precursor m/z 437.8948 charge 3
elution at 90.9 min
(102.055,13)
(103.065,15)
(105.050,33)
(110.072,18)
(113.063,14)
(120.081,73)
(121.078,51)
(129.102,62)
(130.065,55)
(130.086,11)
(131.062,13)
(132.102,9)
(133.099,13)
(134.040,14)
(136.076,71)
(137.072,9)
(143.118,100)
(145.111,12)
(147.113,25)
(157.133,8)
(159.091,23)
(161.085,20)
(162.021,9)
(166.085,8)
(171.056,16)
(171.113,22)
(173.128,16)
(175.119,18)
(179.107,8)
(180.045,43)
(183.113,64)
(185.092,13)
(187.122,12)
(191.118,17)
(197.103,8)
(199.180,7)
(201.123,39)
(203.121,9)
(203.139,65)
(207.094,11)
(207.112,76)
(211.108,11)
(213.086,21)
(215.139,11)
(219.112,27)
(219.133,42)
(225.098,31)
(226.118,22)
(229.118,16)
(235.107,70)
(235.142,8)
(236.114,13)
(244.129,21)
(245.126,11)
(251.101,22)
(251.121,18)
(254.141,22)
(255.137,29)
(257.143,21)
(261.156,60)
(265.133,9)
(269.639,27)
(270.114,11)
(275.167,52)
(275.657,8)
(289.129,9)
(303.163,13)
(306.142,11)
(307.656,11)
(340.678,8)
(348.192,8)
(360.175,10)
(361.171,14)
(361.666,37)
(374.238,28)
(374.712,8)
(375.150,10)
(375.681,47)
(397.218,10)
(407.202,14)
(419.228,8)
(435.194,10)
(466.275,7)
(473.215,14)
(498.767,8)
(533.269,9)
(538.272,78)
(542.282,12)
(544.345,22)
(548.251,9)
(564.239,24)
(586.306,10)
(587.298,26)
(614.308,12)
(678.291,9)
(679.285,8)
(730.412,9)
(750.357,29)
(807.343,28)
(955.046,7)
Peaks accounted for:
147.113 y1
261.156 y2
374.238 y3
544.345 y5
498.767 y8++
542.282 y9++
229.118 b2
129.102 y1-H2O
130.086 y1-NH3
244.129 y2-NH3
179.107 y3-NH3++
211.108 b2-H2O
435.194 b4-H2O
564.239 b5-H2O
807.343 b7-H2O
102.055 a1
201.123 a2
110.072 imm. H
159.091 imm. W
ID: EVSHEWGLINK [99%]
Share of listed intensity explained: 19% | Species: Physcomitrium patens | Residues whose order the peaks leave open: E1-V2, H4-W6, G7-L8

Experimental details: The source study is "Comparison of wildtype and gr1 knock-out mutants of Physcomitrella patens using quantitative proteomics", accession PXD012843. The sample material stems from Physcomitrium patens. The sample: material: protonema; treatment: low light; mixed genotypes: wild type background (plastid roGFP2 sensor line) and gr1 knockout. Peptides were produced with trypsin as the protease. Recorded with HCD fragmentation (instrument: Q Exactive).